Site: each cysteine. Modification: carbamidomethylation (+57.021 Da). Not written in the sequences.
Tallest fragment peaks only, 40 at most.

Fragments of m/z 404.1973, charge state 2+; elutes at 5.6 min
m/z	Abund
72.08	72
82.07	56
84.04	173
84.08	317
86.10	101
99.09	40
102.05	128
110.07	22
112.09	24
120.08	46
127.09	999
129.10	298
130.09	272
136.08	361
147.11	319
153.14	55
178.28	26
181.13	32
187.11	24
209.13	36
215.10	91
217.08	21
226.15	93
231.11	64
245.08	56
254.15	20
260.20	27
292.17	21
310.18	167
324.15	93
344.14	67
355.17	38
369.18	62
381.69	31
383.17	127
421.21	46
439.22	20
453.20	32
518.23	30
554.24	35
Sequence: EPPSSYK - 85%
Molecular formula: C36H54N8O13 | Theoretical neutral mass: 806.3810 Da | Intensity explained: 49% | Cleavages seen: 3 of 6 | Measured neutral mass: 806.380 Da | Specificity: one end was not made by the enzyme | Residues the ladder does not order: E1-P3
Peak assignments:
imm. E-H2O	84.04
imm. K-NH3	84.08
a1	102.05
y1-H2O	129.10
y1-NH3	130.09
imm. Y	136.08
y1	147.11
y2-H2O	292.17
y2	310.18
b3	324.15
PPSS internal	369.18

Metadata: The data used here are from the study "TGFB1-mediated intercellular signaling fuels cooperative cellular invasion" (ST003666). Species of origin: Homo sapiens. Conditioned media from leader and follower cultures; label-free LC-MS/MS proteomics on Orbitrap Fusion Lumos, searched against human UniProtKB/Swiss-Prot. Sample details: material: conditioned medium; strain: follower subpopulation. Proteolysis: trypsin. The instrument in this experiment was Thermo Orbitrap Fusion Lumos Tribrid; ions were fragmented by HCD.